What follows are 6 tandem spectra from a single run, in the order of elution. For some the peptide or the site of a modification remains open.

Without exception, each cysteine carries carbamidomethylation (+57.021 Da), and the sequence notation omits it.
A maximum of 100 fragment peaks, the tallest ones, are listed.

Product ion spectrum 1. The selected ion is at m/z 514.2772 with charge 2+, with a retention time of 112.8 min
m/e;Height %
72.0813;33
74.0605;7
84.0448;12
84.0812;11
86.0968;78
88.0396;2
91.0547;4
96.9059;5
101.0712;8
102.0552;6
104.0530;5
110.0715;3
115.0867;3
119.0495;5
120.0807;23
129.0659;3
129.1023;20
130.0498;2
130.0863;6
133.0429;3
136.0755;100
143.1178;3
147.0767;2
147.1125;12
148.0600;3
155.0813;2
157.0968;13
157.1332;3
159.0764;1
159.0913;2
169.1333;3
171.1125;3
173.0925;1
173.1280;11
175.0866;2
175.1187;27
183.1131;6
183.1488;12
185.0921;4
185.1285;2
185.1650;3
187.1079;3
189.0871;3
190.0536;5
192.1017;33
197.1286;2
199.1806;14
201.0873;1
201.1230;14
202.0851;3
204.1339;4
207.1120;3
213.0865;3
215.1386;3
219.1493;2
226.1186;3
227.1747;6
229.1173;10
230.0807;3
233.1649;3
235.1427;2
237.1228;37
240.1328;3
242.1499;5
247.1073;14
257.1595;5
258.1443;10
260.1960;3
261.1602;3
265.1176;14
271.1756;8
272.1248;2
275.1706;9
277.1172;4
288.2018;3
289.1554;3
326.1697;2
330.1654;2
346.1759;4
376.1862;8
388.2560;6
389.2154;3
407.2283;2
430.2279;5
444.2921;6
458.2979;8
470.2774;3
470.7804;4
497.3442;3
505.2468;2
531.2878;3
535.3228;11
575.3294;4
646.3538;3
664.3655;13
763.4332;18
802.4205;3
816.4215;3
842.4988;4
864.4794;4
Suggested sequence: YTVEFLQK
Estimated probability: 0.99
Alternative assignments: nothing close
Mods: none
Calculated mass: 1026.5386 Da
Matched peaks:
136.0755 → imm(Y)
86.0968 → imm(L/I)
237.1228 → a2
72.0813 → imm(V)
120.0807 → imm(F)
129.1023 → y1-H2O
763.4332 → y6
265.1176 → b2
201.1230 → int. TV
247.1073 → b2-H2O
664.3655 → y5
147.1125 → y1
84.0448 → imm(E-H2O)
84.0812 → imm(K-NH3)
173.1280 → int. TV-CO
535.3228 → y4
229.1173 → int. VE
258.1443 → y2-NH3
275.1706 → y2
101.0712 → imm(Q)
376.1862 → int. VEF
74.0605 → imm(T)
130.0863 → y1-NH3
102.0552 → imm(E)
388.2560 → y3
183.1131 → int. TV-H2O
242.1499 → int. LQ
257.1595 → y2-H2O
864.4794 → y7
346.1759 → b3-H2O
277.1172 → int. EF
646.3538 → y5-H2O
389.2154 → int. FLQ
233.1649 → int. FL-CO
261.1602 → int. FL
330.1654 → int. TVE

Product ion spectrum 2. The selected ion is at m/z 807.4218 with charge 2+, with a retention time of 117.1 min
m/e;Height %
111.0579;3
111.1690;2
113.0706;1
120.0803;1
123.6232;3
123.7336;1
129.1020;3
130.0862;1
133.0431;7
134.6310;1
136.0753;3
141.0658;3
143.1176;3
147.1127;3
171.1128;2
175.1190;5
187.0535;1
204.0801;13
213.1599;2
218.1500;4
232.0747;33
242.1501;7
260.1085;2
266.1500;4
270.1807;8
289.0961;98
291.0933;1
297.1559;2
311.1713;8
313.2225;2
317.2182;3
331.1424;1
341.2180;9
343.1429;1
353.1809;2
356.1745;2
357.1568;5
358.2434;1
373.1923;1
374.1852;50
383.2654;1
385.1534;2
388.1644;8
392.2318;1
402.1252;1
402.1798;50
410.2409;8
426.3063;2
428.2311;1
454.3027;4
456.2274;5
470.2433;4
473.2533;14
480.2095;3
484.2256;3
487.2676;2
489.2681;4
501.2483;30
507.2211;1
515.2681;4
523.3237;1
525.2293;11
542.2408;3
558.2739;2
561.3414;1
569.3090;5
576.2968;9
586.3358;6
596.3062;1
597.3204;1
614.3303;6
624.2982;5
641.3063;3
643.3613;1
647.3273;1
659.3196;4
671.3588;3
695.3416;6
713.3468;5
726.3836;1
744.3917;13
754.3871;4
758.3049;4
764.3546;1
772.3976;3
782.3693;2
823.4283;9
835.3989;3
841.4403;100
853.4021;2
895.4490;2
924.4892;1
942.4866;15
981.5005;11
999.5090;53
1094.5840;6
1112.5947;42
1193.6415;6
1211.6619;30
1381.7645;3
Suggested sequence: CAGIVLGTPPASGDVAK as its M+1 isotope
Estimated probability: 0.99
Alternative assignments: nothing close
Mods: only the fixed ones
Calculated mass: 1611.8290 Da
Matched peaks:
841.4403 → y9
289.0961 → b3
999.5090 → y11
402.1798 → b4
374.1852 → a4
1112.5947 → y12
232.0747 → b2
1211.6619 → y13
501.2483 → b5
942.4866 → y10
473.2533 → a5
744.3917 → y8
204.0801 → a2
525.2293 → int. PPASGD
981.5005 → y11-H2O
576.2968 → y6
823.4283 → y9-H2O
341.2180 → int. AGIV
270.1807 → int. GIV
242.1501 → int. AGI
133.0431 → a1
1094.5840 → y12-H2O
1193.6415 → y13-H2O
586.3358 → a6
614.3303 → b6
754.3871 → b8-H2O
489.2681 → y5
218.1500 → y2
266.1500 → int. PPA
129.1020 → y1-H2O
671.3588 → b7
317.2182 → y3
143.1176 → int. GI-CO
772.3976 → b8
1381.7645 → y15
147.1127 → y1
171.1128 → int. GI
213.1599 → int. IV
353.1809 → int. GTPP
726.3836 → y8-H2O
383.2654 → int. GIVL
643.3613 → a7
130.0862 → y1-NH3

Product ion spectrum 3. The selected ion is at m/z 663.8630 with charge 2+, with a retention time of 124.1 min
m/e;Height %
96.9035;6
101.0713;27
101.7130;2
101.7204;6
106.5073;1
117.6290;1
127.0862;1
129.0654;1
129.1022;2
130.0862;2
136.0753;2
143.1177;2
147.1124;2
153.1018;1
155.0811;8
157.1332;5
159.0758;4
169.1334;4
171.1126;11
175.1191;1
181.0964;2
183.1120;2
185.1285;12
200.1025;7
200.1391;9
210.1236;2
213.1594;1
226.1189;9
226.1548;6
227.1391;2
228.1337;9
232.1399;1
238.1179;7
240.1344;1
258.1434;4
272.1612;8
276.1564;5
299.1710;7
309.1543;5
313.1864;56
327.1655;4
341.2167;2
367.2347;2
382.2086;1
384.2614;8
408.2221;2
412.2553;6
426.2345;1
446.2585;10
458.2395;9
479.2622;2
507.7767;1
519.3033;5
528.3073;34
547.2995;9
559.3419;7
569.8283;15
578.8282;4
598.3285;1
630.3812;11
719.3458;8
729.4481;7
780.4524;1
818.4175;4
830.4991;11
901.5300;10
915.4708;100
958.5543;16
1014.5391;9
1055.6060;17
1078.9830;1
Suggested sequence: not identified

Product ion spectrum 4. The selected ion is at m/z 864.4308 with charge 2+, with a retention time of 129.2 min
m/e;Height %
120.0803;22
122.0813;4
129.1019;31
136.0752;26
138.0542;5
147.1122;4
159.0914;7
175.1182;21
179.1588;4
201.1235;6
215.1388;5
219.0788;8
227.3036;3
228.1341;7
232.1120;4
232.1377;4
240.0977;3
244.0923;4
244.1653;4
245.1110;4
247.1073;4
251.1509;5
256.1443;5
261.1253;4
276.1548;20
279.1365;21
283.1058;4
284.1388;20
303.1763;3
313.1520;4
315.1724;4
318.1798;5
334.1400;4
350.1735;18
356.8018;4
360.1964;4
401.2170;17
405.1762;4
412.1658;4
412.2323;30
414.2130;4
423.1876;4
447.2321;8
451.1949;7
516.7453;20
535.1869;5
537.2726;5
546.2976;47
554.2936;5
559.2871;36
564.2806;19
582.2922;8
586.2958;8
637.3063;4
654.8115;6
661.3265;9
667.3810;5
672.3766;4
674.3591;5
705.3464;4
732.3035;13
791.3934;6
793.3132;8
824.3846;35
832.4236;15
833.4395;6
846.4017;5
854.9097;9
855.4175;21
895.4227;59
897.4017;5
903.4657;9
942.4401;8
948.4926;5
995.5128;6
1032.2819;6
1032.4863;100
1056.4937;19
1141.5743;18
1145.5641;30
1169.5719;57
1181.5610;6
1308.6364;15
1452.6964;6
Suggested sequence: FGLTYIHAYDVSQGR as its M+1 isotope
Estimated probability: 0.99
Alternative assignments: nothing close
Mods: none
Calculated mass: 1725.8475 Da
Matched peaks:
1032.4863 → y9
895.4227 → y8
546.2976 → y5
824.3846 → y7
1145.5641 → y10
136.0752 → imm(Y)
120.0803 → imm(F)
855.4175 → parent-NH3 2+
175.1182 → y1
516.7453 → y9 2+
564.2806 → b5-H2O
401.2170 → b4-H2O
832.4236 → b7
1308.6364 → y11
661.3265 → y6
903.4657 → b8
854.9097 → parent-H2O 2+
447.2321 → y4
582.2922 → b5
1181.5610 → b10
654.8115 → y11 2+
554.2936 → a5
318.1798 → b3
215.1388 → int. LT
251.1509 → int. IH
705.3464 → y12 2+
360.1964 → y3
232.1377 → y2
414.2130 → int. YIH

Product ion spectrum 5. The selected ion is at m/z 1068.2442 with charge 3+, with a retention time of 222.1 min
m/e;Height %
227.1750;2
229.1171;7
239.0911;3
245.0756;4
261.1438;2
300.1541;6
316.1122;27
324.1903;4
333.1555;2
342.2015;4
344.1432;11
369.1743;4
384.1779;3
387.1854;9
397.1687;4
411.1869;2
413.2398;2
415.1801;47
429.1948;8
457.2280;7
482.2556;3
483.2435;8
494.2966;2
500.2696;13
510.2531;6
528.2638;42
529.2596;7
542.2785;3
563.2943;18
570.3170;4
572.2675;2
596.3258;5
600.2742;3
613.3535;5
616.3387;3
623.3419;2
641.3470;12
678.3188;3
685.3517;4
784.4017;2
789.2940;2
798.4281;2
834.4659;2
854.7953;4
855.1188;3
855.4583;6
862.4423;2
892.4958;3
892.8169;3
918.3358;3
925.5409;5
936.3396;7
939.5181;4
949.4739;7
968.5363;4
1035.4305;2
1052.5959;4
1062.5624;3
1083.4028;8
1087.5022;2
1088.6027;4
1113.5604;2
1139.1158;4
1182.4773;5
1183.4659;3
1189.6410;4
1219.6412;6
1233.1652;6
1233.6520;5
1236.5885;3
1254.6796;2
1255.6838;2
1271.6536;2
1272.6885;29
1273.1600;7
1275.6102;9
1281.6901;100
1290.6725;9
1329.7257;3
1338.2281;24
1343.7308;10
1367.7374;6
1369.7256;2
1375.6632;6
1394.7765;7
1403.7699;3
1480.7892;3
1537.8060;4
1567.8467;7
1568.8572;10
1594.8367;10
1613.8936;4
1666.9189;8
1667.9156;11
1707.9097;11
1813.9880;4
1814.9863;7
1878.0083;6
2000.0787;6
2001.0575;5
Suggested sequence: ADEVILPSTTGQLGILGGHAPLLSALDTGVMR
Estimated probability: 0.99
Alternative assignments: nothing close
Mods: none
Calculated mass: 3201.7067 Da
Matched peaks:
1281.6901 → y26 2+
415.1801 → b4
528.2638 → b5
1272.6885 → y12
316.1122 → b3
1338.2281 → y27 2+
563.2943 → y5
500.2696 → a5
641.3470 → b6
344.1432 → int. DEV
1707.9097 → y17
1343.7308 → y13
1594.8367 → y16
387.1854 → a4
229.1171 → int. EV
457.2280 → int. DEVI
1273.1600 → y26-NH3 2+
1394.7765 → y28 2+
949.4739 → y9
510.2531 → b5-H2O
1233.1652 → y25 2+
300.1541 → int. ALD
1878.0083 → y19
613.3535 → a6
1088.6027 → y22 2+
342.2015 → int. EVI
245.0756 → int. DE
397.1687 → b4-H2O
1189.6410 → y24 2+
1537.8060 → y15
324.1903 → int. EVI-H2O
939.5181 → y19 2+
1139.1158 → y23 2+
1480.7892 → y14
678.3188 → y6
1062.5624 → y10
1329.7257 → y27-NH3 2+
623.3419 → b6-H2O
862.4423 → y8
572.2675 → int. PSTTGQ
1255.6838 → y12-H2O isotope
1254.6796 → y12-H2O
227.1750 → int. IL

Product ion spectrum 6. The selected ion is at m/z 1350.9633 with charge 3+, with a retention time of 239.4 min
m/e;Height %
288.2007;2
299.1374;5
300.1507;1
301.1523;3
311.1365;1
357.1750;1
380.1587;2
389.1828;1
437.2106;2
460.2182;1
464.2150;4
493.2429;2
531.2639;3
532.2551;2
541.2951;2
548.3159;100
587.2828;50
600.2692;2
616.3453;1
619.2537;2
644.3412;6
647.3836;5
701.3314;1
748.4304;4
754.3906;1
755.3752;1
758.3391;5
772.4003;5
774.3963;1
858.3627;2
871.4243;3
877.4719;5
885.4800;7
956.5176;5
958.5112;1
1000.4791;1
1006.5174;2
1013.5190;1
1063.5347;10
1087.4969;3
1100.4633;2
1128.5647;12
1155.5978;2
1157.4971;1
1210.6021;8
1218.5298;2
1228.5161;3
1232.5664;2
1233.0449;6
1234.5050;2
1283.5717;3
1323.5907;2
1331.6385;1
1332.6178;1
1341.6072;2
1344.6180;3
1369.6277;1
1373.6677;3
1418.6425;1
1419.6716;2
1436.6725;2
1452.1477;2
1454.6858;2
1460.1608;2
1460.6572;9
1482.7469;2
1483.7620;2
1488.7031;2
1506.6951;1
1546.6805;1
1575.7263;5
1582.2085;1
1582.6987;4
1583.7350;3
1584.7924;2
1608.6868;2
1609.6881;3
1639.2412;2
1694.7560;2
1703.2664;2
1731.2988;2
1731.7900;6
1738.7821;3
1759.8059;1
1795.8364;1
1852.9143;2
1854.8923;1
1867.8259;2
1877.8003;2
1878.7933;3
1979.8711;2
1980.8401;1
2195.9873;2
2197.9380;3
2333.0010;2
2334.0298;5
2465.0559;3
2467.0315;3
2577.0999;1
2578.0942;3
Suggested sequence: YFSIMSEGGQGALIDALVDSQEYSDYFGEETVPYLR as its M+1 isotope
Estimated probability: 0.99
Alternative assignments: nothing close
Mods: none
Calculated mass: 4048.8564 Da
Matched peaks:
548.3159 → y4
1063.5347 → y9
1210.6021 → y10
647.3836 → y5
877.4719 → y7
1575.7263 → y13
748.4304 → y6
1738.7821 → y14
1373.6677 → y11
2197.9380 → y18
1228.5161 → b12
1344.6180 → parent-H2O 3+
1341.6072 → b13
1488.7031 → y12
1454.6858 → b14
288.2007 → y2
380.1587 → b3-H2O
1006.5174 → y8
1323.5907 → b13-H2O
1867.8259 → y15
858.3627 → b7
1852.9143 → b18
1232.5664 → y21-NH3 2+
493.2429 → b4-H2O
1100.4633 → b10
1436.6725 → b14-H2O
300.1507 → int. IDA
311.1365 → b2

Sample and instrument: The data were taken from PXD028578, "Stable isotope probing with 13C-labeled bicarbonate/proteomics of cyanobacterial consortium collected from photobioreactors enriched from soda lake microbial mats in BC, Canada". The specimen is from Phormidium sp. OSCR. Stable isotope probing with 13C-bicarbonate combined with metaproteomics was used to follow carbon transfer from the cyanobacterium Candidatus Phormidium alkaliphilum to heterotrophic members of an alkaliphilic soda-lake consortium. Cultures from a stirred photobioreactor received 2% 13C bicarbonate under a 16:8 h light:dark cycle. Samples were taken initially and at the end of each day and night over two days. Experimental condition: material: cell pellet; treatment: 13C-bicarbonate (2% 13C); setting: stirred photobioreactor, 16:8 h light:dark. Digest: trypsin. Instrument: Q Exactive; fragmentation: HCD.